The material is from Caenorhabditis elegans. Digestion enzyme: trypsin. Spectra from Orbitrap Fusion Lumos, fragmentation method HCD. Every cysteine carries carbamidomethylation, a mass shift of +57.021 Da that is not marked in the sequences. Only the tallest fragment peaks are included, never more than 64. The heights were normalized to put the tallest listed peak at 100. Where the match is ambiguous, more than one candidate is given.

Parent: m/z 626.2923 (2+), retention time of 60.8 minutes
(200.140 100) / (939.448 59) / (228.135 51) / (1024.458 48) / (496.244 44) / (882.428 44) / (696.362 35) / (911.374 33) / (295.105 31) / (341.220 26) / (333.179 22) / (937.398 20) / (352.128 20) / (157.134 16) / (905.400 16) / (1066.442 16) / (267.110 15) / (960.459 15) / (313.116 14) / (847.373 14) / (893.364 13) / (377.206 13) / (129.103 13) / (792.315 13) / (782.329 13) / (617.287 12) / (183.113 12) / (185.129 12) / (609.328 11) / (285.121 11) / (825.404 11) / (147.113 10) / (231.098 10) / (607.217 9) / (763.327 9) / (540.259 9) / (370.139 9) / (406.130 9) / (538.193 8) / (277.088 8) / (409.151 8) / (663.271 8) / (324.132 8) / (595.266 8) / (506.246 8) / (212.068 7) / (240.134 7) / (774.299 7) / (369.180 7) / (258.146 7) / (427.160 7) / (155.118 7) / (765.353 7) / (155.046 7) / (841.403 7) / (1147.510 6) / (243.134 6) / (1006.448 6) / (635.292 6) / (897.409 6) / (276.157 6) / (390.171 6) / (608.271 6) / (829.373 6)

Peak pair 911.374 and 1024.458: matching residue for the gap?
Spacing 113.084 -> leucine or isoleucine (L/I), residue mass 113.084.

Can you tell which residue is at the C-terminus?
That is threonine (T).

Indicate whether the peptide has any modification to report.
Yes, it is modified: oxidation on M5.

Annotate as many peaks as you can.
377.206 = y3 +KET, 506.246 = y4 +E, 635.292 = y5 +E, 782.329 = y6 +M(ox), 911.374 = y7 +E, 1024.458 = y8 +I, 228.135 = b2 +NL, 341.220 = b3 +I, 231.098 = y2-H2O, 847.373 = y7-CH4SO, 893.364 = y7-H2O, 960.459 = y8-CH4SO, 1006.448 = y8-H2O, 200.140 = a2, 617.287 = prec-H2O(2+), 390.171 = internal IEM(ox), 406.130 = internal EM(ox)E

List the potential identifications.
- NLIEM(ox)EEKET (prob. 99%)